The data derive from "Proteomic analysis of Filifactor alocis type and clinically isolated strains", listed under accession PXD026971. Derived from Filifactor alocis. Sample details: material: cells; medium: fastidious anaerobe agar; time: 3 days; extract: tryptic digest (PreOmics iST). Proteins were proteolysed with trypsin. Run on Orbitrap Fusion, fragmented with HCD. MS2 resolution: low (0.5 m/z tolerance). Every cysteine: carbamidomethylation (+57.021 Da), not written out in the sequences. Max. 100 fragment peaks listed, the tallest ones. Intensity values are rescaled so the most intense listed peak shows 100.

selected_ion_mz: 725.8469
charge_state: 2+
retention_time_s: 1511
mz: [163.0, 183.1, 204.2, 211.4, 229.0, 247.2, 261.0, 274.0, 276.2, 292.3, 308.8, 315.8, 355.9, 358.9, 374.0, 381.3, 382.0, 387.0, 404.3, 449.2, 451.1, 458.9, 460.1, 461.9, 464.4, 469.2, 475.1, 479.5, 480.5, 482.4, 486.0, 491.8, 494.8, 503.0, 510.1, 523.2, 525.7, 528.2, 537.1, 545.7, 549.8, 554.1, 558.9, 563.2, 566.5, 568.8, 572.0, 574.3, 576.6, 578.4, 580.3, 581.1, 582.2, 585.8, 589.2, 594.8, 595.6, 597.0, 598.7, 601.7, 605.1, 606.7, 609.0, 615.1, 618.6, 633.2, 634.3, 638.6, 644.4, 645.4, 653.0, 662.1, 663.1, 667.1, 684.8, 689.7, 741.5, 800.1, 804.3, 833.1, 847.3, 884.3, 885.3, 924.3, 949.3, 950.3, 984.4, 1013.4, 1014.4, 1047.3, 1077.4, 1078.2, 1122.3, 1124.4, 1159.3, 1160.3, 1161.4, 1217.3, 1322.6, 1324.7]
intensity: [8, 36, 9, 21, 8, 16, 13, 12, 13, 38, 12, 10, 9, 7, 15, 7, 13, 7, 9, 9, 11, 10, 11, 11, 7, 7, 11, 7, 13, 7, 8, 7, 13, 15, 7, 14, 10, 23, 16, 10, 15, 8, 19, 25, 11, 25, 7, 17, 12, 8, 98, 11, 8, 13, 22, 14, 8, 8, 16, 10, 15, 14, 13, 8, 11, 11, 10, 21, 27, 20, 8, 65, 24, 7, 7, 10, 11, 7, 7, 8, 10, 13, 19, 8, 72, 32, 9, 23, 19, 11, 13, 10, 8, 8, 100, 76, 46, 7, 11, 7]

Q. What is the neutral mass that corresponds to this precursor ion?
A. That works out to 1449.679 Da: (m/z − 1.00728) × 2.

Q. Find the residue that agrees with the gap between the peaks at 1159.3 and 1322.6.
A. Gap: 163.3 | Match: tyrosine (Y) | Residue mass: 163.1

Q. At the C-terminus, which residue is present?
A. Lysine, K.

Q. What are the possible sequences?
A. KYPIYEEHDEK
Conf.: 0.99
Lower-ranked matches: none in contention

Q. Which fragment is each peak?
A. b2-H2O 274.0 | y2 276.2 | b2 292.3 | y3-NH3 374.0 | y7²⁺ 475.1 | y4-H2O 510.1 | y4 528.2 | y9²⁺ 580.3 | y10²⁺ 662.1 | y7 949.3 | y7 13C 950.3 | y9 1159.3 | y9 13C 1160.3 | y10 1322.6

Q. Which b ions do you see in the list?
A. b2.

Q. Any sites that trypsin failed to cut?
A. Total missed: 1 (after K1).

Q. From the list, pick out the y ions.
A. y2, y4, y7, y9 and y10.